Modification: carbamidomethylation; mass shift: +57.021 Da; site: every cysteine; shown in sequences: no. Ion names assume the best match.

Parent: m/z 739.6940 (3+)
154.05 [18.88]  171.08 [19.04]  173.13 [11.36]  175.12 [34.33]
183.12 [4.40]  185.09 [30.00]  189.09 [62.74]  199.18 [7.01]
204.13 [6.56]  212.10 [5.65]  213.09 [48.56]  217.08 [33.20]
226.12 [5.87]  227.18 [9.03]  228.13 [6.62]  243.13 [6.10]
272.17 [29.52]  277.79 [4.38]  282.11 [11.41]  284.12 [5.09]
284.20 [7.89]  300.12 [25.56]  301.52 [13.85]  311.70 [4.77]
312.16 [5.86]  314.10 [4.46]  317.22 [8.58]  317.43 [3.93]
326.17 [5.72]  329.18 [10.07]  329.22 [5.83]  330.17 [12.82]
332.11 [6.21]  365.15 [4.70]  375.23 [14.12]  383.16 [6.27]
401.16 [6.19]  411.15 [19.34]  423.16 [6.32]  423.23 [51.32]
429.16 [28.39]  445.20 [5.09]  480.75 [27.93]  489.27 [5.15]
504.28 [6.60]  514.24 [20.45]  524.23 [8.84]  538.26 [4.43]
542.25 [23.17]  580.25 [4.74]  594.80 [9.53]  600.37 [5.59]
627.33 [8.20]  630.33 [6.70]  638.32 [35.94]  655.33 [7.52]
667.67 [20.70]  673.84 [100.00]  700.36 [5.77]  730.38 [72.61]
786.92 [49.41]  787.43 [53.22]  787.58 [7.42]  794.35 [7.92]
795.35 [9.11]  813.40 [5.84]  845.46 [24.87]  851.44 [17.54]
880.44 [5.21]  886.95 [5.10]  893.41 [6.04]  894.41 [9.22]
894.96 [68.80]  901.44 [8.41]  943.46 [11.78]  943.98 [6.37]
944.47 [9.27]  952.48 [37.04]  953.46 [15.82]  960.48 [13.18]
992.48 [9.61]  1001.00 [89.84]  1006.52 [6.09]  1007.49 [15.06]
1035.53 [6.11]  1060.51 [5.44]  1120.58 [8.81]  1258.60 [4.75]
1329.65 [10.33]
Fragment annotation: 175.12 = y1, 375.23 = y3, 504.28 = y4, 845.46 = y7, 423.23 = y7^2, 960.48 = y8, 480.75 = y8^2, 538.26 = y9^2, 594.80 = y10^2, 638.32 = y11^2, 673.84 = y12^2, 730.38 = y13^2, 786.92 = y14^2, 851.44 = y15^2, 894.96 = y16^2, 952.48 = y17^2, 1001.00 = y18^2, 667.67 = y18^3, 217.08 = b2, 429.16 = b4, 943.46 = y8-NH3, 1258.60 = y11-NH3, 1329.65 = y12-NH3, 992.48 = y18-NH3^2, 411.15 = b4-H2O, 189.09 = a2, 401.16 = a4, 185.09 = internal PD-CO, 199.18 = internal LL-CO, 213.09 = internal PD, 227.18 = internal LL, 243.13 = internal EL, 282.11 = internal PDS-H2O, 300.12 = internal PDS, 312.16 = internal SEL-H2O, 330.17 = internal SEL, 332.11 = internal DSE, 542.25 = internal PDSEL, 655.33 = internal PDSELL, 787.43 = y14^2 isotope
Peptide matches: {"SEPDSELLASLDDQGRESLR": "99%"}
PTMs: none
Chemical formula: C90H149N27O38
Theoretical neutral mass: 2216.0557 Da
Mass error: +2.0 ppm
Bond coverage: 15 of 19
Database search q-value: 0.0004
Measured neutral mass: 2216.060 Da

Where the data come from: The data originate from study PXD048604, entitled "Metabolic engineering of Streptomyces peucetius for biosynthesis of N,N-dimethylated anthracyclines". Origin (species): Streptomyces peucetius subsp. caesius. The digest was prepared with trypsin. Mass spectrometer: Q Exactive HF. Fragmentation method: HCD.